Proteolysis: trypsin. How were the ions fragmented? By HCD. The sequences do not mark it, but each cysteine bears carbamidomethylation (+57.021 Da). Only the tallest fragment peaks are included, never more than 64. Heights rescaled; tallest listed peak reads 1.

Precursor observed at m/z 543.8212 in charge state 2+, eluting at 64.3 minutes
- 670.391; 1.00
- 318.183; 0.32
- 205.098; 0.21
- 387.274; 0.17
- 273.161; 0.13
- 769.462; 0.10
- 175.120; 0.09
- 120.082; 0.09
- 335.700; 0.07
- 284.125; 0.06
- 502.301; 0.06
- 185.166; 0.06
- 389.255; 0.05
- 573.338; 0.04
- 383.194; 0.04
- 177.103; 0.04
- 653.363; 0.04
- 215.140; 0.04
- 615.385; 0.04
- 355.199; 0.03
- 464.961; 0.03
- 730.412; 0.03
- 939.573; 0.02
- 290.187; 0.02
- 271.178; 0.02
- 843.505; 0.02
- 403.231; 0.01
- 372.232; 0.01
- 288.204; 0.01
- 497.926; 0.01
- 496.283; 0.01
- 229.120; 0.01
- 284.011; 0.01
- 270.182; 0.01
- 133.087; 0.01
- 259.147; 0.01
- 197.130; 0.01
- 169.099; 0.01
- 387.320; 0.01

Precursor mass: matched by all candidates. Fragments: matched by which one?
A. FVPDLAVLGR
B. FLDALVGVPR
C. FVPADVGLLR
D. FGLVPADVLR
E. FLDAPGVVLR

The peptide is FGLVPADVLR (D). Count the b and y ions that match: 2 for A, 2 for B, 3 for C, 11 for D and 4 for E.

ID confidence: 99%
Fragment matches:
175.120 y(1) +R
288.204 y(2) +L
387.274 y(3) +V
502.301 y(4) +D
573.338 y(5) +A
670.391 y(6) +P
335.700 y(6)^2
769.462 y(7) +V
939.573 y(9) +GL
205.098 b(2) +FG
318.183 b(3) +L
271.178 y(2)-NH3
653.363 y(6)-NH3
177.103 a(2)
290.187 a(3)
169.099 internal PA
197.130 internal VP
270.182 internal GLV
284.125 internal PAD
383.194 internal VPAD
496.283 internal PADVL
120.082 imm. F